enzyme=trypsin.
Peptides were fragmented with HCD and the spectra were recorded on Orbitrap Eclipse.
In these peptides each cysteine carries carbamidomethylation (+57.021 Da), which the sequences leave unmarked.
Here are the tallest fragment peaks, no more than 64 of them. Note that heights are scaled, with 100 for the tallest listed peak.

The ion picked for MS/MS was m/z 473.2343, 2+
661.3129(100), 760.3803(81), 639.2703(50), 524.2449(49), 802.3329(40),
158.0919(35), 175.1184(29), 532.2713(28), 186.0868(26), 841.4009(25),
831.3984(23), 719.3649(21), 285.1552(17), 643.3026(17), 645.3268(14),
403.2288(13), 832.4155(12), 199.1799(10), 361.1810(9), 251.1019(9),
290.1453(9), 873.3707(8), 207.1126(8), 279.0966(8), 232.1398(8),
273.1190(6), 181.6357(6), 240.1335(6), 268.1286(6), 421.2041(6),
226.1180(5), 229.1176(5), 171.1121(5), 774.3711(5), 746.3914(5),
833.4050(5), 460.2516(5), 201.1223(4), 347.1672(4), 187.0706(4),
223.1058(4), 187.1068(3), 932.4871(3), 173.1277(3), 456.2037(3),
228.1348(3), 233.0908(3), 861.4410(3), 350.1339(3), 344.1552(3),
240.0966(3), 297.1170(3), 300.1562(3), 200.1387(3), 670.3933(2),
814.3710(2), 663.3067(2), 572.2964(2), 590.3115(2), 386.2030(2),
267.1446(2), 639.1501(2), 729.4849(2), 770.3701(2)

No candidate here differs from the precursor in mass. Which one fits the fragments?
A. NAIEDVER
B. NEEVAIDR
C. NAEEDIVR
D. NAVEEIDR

D
Matched b and y ions: 4 for A, 3 for B, 3 for C and 8 for D.

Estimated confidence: near certain
Ions assigned:
mz,ion
158.09,a2
171.11,AV internal
175.12,y1
186.09,b2
201.12,VE-CO internal
229.12,VE internal
267.14,b3-H2O
268.13,b3-NH3
273.12,y2-NH3
285.16,b3
290.15,y2
300.16,AVE internal
386.20,y3-NH3
403.23,y3
532.27,y4
643.30,y5-H2O
661.31,y5
760.38,y6